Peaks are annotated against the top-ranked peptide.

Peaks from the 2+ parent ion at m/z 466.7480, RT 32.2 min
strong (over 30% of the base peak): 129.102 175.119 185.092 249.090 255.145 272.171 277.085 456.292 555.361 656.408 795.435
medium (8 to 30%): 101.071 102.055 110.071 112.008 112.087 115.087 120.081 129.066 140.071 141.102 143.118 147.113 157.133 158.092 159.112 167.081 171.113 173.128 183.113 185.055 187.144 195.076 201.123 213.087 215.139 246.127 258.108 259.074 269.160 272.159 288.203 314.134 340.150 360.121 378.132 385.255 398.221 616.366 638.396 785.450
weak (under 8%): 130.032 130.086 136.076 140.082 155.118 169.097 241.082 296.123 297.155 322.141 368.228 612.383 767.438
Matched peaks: 175.119 [y1 +R]; 272.171 [y2 +P]; 385.255 [y3 +L]; 456.292 [y4 +A]; 555.361 [y5 +V]; 656.408 [y6 +T]; 785.450 [y7 +E]; 277.085 [b2 +M(ox)E]; 378.132 [b3 +T]; 158.092 [y1-17]; 255.145 [y2-17]; 368.228 [y3-17]; 638.396 [y6-18]; 767.438 [y7-18]; 213.087 [b2-64]; 259.074 [b2-18]; 314.134 [b3-64]; 360.121 [b3-18]; 249.090 [a2]; 143.118 [VA-28 internal]; 171.113 [VA internal]; 173.128 [TV-28 internal]; 183.113 [TV-18 internal]; 201.123 [TV internal]; 272.159 [TVA internal]; 102.055 [imm. E]; 112.087 [imm. R-17]
Proposed peptide: M(ox)ETVALPR
P(correct): 99%
Mods: oxidation on M1
Molecular formula: C39H69N11O13S
Theoretical neutral mass: 931.4797 Da
Intensity explained: 61%
Cleavages seen: 7 of 7
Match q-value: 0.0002
Residues the ladder does not order: none

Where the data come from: The sample is from Synechococcus elongatus PCC 7942 = FACHB-805. The sample: strain: PCC 7942; material: isolated thylakoid membranes; genotype: wild type; medium: BG11; treatment: growth light (40 µmol photons m-2 s-1); time: 14 days. Proteins were digested with trypsin. The experiment used Q Exactive as its mass spectrometer.